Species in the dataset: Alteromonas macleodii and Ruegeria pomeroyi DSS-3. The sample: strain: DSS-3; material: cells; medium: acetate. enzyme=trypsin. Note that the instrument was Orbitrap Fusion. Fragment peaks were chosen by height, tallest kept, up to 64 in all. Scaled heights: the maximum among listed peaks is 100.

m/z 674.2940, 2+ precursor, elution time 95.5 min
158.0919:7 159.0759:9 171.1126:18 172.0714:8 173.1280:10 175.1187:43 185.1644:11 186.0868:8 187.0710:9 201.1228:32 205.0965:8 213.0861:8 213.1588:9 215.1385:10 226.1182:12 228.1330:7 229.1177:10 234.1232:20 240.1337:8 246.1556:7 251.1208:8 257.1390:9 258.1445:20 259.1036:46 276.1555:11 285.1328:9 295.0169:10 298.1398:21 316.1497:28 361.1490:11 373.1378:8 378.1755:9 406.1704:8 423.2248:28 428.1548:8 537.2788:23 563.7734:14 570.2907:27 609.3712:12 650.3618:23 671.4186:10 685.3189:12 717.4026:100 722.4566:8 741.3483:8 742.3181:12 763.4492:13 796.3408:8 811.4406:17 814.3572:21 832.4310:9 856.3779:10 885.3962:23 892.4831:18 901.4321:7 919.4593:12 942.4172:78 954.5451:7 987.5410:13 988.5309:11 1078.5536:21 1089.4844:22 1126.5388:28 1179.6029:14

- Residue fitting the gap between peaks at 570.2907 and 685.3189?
  A difference of 115.0282 is observed; it matches aspartate (D), residue mass 115.0269.

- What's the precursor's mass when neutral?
  By the relation M = (m/z − 1.00728) × 2, M is 1346.573 Da.

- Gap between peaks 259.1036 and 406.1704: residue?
  The residue matching the gap of 147.0668 is phenylalanine (F), residue mass 147.0684.

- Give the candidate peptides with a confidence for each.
  SGNFGAEDFFEK
Conf.: 99%

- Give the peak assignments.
  276.1555 -> y2 | 423.2248 -> y3 | 570.2907 -> y4 | 685.3189 -> y5 | 814.3572 -> y6 | 885.3962 -> y7 | 942.4172 -> y8 | 1089.4844 -> y9 | 259.1036 -> b3 | 406.1704 -> b4 | 258.1445 -> y2-H2O | 796.3408 -> y6-H2O | 378.1755 -> a4

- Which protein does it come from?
  3-oxo-tetronate kinase (SPO2561, Q5LQD1, Ruegeria pomeroyi), residues 392 to 403.

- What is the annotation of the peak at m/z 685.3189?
  Assignment for m/z 685.3189: y5, i.e. the last 5 residues (DFFEK), charge 1+.

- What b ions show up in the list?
  b3 and b4.

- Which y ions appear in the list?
  y2, y3, y4, y5, y6, y7, y8 and y9.